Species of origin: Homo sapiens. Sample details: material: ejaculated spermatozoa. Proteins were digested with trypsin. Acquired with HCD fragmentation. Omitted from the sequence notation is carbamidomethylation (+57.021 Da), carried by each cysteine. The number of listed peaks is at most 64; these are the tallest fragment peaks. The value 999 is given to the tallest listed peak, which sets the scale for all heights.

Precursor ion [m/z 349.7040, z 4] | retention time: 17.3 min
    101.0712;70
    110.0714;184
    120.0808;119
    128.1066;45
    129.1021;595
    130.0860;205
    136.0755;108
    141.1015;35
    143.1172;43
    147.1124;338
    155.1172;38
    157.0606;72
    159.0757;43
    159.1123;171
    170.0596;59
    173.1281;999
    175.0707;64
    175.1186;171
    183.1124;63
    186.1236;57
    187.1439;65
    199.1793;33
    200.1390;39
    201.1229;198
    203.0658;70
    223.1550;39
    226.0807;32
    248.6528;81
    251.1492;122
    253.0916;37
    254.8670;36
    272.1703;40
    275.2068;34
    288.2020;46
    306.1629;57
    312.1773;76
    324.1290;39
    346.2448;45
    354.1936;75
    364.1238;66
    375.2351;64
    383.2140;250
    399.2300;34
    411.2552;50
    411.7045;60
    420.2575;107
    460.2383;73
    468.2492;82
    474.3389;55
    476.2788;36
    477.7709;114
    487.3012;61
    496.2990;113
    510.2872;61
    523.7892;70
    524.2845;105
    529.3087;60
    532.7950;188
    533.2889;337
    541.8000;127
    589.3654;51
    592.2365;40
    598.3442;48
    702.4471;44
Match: ISLQDHLDKAKK
How sure: 99%
Other possibilities: none
Modified residues: none
Chemical formula: C61H106N18O19
Calculated mass: 1394.7882 Da
Share of listed intensity explained: 59%
From protein: Hyaluronidase PH-20 (SPAM1, P38567)
Measured neutral mass: 1394.787 Da
Annotation:
    101.0712;70 imm Q
    110.0714;184 imm H
    120.0808;119 none
    128.1066;45 none
    129.1021;595 y1-H2O
    130.0860;205 y1-NH3
    136.0755;108 none
    141.1015;35 none
    143.1172;43 none
    147.1124;338 y1
    155.1172;38 none
    157.0606;72 none
    159.0757;43 none
    159.1123;171 none
    170.0596;59 none
    173.1281;999 a2
    175.0707;64 none
    175.1186;171 none
    183.1124;63 b2-H2O
    186.1236;57 none
    187.1439;65 none
    199.1793;33 none
    200.1390;39 KA internal
    201.1229;198 b2
    203.0658;70 none
    223.1550;39 HL-CO internal
    226.0807;32 none
    248.6528;81 none
    251.1492;122 HL internal
    253.0916;37 DH internal
    254.8670;36 none
    272.1703;40 none
    275.2068;34 y2
    288.2020;46 none
    306.1629;57 none
    312.1773;76 none
    324.1290;39 none
    346.2448;45 y3
    354.1936;75 none
    364.1238;66 none
    375.2351;64 none
    383.2140;250 none
    399.2300;34 y10³⁺
    411.2552;50 y7-H2O²⁺
    411.7045;60 none
    420.2575;107 y7²⁺
    460.2383;73 none
    468.2492;82 none
    474.3389;55 y4
    476.2788;36 none
    477.7709;114 y8²⁺
    487.3012;61 none
    496.2990;113 none
    510.2872;61 none
    523.7892;70 none
    524.2845;105 none
    529.3087;60 none
    532.7950;188 y9-H2O²⁺
    533.2889;337 y9-NH3²⁺
    541.8000;127 y9²⁺
    589.3654;51 y5
    592.2365;40 none
    598.3442;48 y10²⁺
    702.4471;44 y6